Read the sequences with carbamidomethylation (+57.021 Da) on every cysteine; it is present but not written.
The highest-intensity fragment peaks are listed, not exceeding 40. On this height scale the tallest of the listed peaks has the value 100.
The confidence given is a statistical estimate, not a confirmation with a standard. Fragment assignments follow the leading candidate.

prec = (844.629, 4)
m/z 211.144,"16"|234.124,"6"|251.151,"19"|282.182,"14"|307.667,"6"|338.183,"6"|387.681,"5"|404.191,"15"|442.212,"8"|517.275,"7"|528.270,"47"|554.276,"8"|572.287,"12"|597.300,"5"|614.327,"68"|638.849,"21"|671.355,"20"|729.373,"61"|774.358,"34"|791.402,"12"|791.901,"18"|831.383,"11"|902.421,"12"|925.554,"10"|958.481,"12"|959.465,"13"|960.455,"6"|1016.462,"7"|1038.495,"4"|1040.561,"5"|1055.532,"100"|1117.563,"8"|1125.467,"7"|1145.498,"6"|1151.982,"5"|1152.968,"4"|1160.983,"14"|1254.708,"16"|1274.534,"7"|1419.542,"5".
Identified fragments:
404.19: y4
517.28: y5
614.33: y6
307.67: y6^2+
774.36: y7
387.68: y7^2+
958.48: y9
1055.53: y10
528.27: y10^2+
251.15: b2
338.18: b3
572.29: b5
671.36: b6
831.38: b7
902.42: b8
1016.46: b10
1145.50: b11
1125.47: b22^2+
1160.98: b23^2+
597.30: y6-17
554.28: b5-18
1151.98: b23-18^2+
211.14: internal-PL
282.18: internal-APL
442.21: internal-PLAC
Interpretation: LHSSFVCAGGEEGKDTCQGDGGAPLACPIGGDR [high]
Chemical formula: C137H215N43O51S3
Theoretical neutral mass: 3374.4714 Da
Share of listed intensity explained: 70%
Backbone bonds with an ion: 15 of 32
Protein match: Phenoloxidase-activating factor 2-like (LOC113517143, A0A6J1WQ96)
Location: 317-349
Species: Galleria mellonella
Observed mass: 3374.487 Da
Residues whose order the peaks leave open: L1-H2, S4-F5, E12-G22, L25-A26, G30-R33

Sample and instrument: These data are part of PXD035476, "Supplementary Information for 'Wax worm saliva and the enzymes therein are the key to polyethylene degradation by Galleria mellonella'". The analysed material came from Galleria mellonella. The study asks whether wax worm (Galleria mellonella larva) saliva and its enzymes oxidize and depolymerize polyethylene. Saliva proteins were profiled by shotgun proteomics, and fractions from size exclusion and ion exchange chromatography were analysed to narrow down candidate oxidases. The sample: material: saliva; time: larva; medium: beeswax. Digestion protease: trypsin. MS/MS acquired on Q Exactive HF.